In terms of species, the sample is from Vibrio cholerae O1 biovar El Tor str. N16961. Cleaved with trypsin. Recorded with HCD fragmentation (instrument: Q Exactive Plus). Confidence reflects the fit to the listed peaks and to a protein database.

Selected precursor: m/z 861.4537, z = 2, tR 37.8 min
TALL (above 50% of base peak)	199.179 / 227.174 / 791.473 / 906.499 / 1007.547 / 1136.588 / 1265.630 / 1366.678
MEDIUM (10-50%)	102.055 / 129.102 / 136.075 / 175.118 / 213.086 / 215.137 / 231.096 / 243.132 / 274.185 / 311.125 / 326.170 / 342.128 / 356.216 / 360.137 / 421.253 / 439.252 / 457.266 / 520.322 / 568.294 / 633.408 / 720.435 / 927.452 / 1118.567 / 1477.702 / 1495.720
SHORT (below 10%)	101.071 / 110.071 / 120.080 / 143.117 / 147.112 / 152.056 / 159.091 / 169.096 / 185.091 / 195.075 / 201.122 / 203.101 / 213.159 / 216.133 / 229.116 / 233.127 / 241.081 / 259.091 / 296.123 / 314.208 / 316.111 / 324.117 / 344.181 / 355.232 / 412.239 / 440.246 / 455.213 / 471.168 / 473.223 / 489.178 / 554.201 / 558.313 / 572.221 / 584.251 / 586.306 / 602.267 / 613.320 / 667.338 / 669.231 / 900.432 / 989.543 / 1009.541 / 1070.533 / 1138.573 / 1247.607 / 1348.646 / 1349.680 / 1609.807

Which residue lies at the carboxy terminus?
Arginine, i.e. R.

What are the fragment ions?
175.118: y1+ +R
274.185: y2+ +V
421.253: y3+ +F
520.322: y4+ +V
633.408: y5+ +I
720.435: y6+ +S
791.473: y7+ +A
906.499: y8+ +D
1007.547: y9+ +T
1136.588: y10+ +E
1265.630: y11+ +E
1366.678: y12+ +T
1495.720: y13+ +E
227.174: b2+ +LL
356.216: b3+ +E
457.266: b4+ +T
586.306: b5+ +E
989.543: y9-H2O+
1477.702: y13-H2O+
439.252: b4-H2O+
568.294: b5-H2O+
199.179: a2+
558.313: a5+
201.122: int. SI
203.101: int. ET-CO
213.086: int. ET-H2O
213.159: int. IV
215.137: int. LE-CO
231.096: int. ET
241.081: int. EE-H2O
243.132: int. LE
259.091: int. EE
326.170: int. LET-H2O
342.128: int. ETE-H2O
344.181: int. LET
360.137: int. ETE
473.223: int. LETE
489.178: int. ETEE
102.055: immonium E
120.080: immonium F

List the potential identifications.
{"LLETEETDASIVFVR": "99%"}

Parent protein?
ATP-dependent RNA helicase DeaD (deaD, Q9KLE2), residues 259 to 273.

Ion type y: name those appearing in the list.
y1, y2, y3, y4, y5, y6, y7, y8, y9, y10, y11, y12 and y13.

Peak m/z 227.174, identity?
m/z 227.174 is b2+: the first 2 residues (LL), charge 1+.